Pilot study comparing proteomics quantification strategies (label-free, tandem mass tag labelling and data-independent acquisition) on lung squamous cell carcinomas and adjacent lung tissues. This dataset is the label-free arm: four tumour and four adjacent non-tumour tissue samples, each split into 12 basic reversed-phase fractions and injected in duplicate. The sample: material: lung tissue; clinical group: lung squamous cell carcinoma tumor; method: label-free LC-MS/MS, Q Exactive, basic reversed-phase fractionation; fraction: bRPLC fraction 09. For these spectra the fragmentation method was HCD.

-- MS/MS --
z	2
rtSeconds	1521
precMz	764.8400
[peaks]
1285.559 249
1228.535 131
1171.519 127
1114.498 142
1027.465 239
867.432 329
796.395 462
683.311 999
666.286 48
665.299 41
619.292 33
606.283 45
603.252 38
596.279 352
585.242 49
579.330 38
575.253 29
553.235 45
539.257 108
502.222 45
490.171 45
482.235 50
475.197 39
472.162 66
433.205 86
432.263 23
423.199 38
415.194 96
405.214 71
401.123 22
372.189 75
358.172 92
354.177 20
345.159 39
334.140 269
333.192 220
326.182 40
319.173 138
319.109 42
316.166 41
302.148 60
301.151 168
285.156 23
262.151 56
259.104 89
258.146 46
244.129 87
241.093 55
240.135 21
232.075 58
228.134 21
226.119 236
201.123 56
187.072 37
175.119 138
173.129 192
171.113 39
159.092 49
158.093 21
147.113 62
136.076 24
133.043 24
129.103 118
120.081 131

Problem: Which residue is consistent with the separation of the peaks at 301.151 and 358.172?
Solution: Observed 57.021, residue mass 57.021, matched to glycine (G).

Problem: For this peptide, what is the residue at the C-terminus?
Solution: R (arginine).

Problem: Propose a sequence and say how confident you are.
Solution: [Carbamyl]-SIGGGSC[Carbamidomethyl]AISGGYGSR - good

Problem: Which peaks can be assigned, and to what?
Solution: 175.119 = y1, 262.151 = y2, 319.173 = y3, 482.235 = y4, 539.257 = y5, 596.279 = y6, 683.311 = y7, 796.395 = y8, 867.432 = y9, 1027.465 = y10, 1114.498 = y11, 1171.519 = y12, 1228.535 = y13, 1285.559 = y14, 244.129 = b2, 301.151 = b3, 358.172 = b4, 415.194 = b5, 502.222 = b6, 158.093 = y1-NH3, 302.148 = y3-NH3, 665.299 = y7-H2O, 666.286 = y7-NH3, 226.119 = b2-H2O, 171.113 = int. IG, 173.129 = int. IS-CO, 201.123 = int. IS, 228.134 = int. IGG, 232.075 = int. C[Carbamidomethyl]A, 240.135 = int. ISG-H2O, 258.146 = int. ISG, 259.104 = int. GGGS, 285.156 = int. IGGG, 319.109 = int. SC[Carbamidomethyl]A, 345.159 = int. C[Carbamidomethyl]AI, 133.043 = Imm-C(cam), 136.076 = Imm-Y

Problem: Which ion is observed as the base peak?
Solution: The ion observed at m/z 683.311 is y7. It represents the last 7 residues (SGGYGSR), charge 1+.